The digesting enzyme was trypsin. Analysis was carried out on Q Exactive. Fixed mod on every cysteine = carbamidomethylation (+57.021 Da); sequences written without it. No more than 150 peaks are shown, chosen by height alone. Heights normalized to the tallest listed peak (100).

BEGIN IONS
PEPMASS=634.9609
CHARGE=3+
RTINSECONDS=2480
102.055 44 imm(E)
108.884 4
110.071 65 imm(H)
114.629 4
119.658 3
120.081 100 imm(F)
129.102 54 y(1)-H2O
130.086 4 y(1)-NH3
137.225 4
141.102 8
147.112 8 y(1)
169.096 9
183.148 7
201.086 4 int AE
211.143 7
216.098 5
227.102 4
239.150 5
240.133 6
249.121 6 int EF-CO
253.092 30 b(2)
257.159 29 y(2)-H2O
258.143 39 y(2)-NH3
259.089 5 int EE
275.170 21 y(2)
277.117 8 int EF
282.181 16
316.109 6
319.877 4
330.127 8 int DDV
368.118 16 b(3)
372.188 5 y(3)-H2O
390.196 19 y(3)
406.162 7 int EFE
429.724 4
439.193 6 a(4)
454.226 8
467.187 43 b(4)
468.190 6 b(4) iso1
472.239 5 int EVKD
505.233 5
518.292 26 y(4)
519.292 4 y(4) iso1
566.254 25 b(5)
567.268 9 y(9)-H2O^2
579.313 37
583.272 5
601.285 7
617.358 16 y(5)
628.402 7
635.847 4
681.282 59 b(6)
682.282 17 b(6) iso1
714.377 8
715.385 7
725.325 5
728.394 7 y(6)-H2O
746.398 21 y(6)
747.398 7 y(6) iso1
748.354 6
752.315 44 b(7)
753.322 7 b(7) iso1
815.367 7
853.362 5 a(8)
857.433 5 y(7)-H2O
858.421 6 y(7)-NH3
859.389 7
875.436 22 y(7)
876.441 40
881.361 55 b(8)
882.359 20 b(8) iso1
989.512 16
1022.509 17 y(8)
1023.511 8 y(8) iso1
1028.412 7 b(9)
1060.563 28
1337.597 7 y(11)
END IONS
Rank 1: HDDVVDAEFEEVKDQK [firm, 99%]
Calculated monoisotopic mass: 1901.8643 Da; Mass error: -1.8 ppm; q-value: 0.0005; Residues the ladder does not order: H1-D2